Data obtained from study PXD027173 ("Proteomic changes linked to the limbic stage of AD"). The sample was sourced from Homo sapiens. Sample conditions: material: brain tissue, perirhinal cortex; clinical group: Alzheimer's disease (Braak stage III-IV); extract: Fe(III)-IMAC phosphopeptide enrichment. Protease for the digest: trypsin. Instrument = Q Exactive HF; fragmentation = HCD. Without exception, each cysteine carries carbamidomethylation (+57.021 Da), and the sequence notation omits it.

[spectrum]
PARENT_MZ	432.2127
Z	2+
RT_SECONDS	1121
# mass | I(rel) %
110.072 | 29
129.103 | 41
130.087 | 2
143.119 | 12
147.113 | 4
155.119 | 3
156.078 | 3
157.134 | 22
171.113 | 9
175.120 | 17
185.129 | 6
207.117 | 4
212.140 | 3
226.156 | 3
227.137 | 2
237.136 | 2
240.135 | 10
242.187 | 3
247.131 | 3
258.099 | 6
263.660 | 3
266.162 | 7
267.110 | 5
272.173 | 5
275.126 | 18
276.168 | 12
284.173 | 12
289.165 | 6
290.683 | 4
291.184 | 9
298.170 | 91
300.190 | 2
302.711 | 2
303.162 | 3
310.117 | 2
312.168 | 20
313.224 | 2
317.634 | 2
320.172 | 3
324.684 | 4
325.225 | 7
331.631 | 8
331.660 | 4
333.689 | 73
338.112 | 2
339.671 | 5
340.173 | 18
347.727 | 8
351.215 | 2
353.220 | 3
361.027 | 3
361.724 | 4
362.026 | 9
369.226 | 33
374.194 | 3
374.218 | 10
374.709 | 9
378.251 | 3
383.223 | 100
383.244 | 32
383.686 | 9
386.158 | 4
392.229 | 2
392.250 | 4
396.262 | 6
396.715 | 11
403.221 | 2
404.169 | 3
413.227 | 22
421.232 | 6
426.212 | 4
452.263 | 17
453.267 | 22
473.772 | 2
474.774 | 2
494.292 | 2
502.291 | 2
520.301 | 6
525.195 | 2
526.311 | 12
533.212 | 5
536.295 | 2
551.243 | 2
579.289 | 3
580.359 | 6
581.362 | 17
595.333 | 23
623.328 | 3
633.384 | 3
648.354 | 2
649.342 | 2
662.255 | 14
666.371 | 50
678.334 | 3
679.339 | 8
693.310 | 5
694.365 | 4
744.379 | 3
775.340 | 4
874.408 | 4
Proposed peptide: VAS[Phospho]LHTR
Assignment confidence: confident, 99%
Modified residues: phosphorylation on S3 | Formula: C33H59N12O13P | Monoisotopic mass: 862.4062 Da | Precursor mass error: +5.4 ppm | Matched intensity: 46% | Backbone bonds with an ion: 5 of 6 | Measured neutral mass: 862.411 Da | Order not fixed by the main ion series: V1-A2
Assignments: 383.22 precursor-98(2+) | 298.17 y5-98(2+) | 333.69 y6-98(2+) | 666.37 y6-98 | 110.07 imm H | 595.33 y5-98 | 413.23 y3 | 175.12 y1 | 143.12 a2 | 276.17 y2 | 526.31 y4 | 240.14 b3-98 | 171.11 b2 | 693.31 y5 | 263.66 y4(2+) | 353.22 b4-98 | 338.11 b3 | 310.12 a3
Probably co-isolated: HHEEEIVHHK, charge 3, m/z 432.22; its peaks: 147.11 y1 | 275.13 b2 | 284.17 y2 | 404.17 b3 | 421.23 y3 | 520.30 y4 | 533.21 b4 | 633.38 y5 | 662.26 b5 | 775.34 b6 | 874.41 b7